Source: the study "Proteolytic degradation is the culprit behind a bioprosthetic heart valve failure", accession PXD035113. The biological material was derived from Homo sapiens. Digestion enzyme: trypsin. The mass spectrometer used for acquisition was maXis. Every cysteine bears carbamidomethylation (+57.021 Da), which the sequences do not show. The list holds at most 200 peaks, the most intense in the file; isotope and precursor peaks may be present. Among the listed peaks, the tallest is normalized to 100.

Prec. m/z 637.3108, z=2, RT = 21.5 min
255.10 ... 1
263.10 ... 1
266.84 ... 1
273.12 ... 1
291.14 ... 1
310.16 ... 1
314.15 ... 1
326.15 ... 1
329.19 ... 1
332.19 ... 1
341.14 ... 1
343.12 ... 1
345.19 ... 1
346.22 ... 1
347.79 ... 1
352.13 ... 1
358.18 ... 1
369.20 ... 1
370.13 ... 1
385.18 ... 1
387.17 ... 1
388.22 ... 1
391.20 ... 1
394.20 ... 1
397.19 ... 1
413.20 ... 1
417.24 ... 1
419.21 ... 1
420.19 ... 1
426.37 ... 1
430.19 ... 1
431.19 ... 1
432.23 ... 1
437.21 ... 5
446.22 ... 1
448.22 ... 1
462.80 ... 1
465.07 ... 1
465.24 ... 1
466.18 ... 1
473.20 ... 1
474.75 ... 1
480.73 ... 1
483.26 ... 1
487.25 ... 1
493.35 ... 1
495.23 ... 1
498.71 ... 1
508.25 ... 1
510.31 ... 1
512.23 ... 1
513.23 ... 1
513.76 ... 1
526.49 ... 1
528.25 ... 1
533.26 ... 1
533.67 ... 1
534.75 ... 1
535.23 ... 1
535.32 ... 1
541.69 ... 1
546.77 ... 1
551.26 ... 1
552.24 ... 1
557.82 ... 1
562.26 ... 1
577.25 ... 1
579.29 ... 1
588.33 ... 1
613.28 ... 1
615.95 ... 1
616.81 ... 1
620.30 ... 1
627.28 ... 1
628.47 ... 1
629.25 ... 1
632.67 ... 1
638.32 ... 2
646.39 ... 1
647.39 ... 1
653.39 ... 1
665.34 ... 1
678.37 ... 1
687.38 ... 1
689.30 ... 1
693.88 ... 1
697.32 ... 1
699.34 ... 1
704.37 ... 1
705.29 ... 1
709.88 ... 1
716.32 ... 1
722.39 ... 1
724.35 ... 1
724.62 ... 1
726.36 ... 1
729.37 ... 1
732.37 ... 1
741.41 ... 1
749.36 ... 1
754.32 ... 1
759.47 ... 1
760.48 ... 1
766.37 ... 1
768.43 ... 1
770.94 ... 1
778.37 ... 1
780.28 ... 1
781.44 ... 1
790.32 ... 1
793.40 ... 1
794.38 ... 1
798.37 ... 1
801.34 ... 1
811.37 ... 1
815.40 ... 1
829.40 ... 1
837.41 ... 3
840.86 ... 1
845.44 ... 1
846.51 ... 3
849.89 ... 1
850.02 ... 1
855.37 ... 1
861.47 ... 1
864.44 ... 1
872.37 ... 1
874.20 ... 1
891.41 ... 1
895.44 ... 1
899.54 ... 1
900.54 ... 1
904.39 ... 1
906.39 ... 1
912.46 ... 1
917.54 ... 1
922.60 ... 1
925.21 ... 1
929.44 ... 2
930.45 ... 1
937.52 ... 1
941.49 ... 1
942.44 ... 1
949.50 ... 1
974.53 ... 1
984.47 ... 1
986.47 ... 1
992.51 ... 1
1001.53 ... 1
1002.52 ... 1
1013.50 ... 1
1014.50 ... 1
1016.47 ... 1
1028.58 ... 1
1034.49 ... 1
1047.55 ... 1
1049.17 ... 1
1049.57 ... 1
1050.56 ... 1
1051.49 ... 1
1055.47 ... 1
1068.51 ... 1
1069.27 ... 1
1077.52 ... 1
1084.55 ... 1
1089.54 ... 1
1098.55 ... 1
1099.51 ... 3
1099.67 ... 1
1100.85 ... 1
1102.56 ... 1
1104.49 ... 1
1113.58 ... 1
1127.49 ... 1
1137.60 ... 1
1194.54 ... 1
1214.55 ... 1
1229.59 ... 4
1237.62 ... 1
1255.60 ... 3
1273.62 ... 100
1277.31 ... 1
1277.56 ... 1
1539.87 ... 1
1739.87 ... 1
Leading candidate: STRYTLDFDR, highly likely
PTMs: none | Intensity explained: 71% | Bond coverage: 7 of 9 | From protein: Aggrecan core protein (ACAN, P16112) | Residues: 161-170 | Taxon: Homo sapiens | Cleavage: one end was not made by the enzyme | Order taken from the database: S1-R3
Peak identities: 1273.62 -> parent, 437.21 -> y3, 1099.51 -> b9, 837.41 -> b7, 929.44 -> y7, 766.37 -> y6, 722.39 -> b6, 552.24 -> y4, 984.47 -> b8, 345.19 -> b3, 1068.51 -> y8-NH3, 665.34 -> y5, 508.25 -> b4, 534.75 -> y8-NH3++, 749.36 -> y6-NH3, 419.21 -> b7++, 420.19 -> y3-NH3, 273.12 -> y2-NH3, 704.37 -> b6-H2O